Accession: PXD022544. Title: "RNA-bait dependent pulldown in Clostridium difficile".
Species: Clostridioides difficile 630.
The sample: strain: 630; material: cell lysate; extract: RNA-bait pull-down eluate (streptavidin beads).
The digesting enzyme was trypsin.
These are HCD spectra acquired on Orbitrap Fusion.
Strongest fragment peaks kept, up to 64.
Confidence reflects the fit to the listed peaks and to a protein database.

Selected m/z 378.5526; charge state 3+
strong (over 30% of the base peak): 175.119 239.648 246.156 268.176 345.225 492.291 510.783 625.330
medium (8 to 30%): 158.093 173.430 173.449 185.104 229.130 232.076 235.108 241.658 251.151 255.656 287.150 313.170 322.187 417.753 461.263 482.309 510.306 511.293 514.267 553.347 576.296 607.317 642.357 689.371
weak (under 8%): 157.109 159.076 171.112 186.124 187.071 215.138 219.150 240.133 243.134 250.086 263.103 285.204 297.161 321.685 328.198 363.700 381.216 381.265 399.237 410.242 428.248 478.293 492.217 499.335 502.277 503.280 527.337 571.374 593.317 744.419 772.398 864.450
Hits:
1. KRLEDFVAR (0.99)
Elemental formula: C50H84N16O14
Precursor mass error: +0.6 ppm
Bond coverage: 7 of 8
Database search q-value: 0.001
From protein: ABC-type transport system, ATP-binding protein (CD630_07850, Q189Y0)
Measured neutral mass: 1132.636 Da
Order not shown by the fragments: L3-E4
Peaks accounted for: 175.119 y1; 246.156 y2; 345.225 y3; 625.330 b5-NH3; 268.176 b2-NH3; 492.291 y4; 229.130 y2-NH3; 642.357 b5; 158.093 y1-NH3; 510.306 b4-NH3; 313.170 b5-NH3²⁺; 607.317 y5; 255.656 b4-NH3²⁺; 235.108 int. DF-CO; 171.112 int. VA; 527.337 b4; 499.335 a4; 503.280 y8²⁺; 243.134 int. LE; 328.198 y3-NH3; 381.265 b3-NH3; 285.204 b2; 263.103 int. DF; 321.685 b5²⁺; 399.237 int. RLE; 157.109 y1-H2O; 215.138 int. LE-CO; 772.398 b6-NH3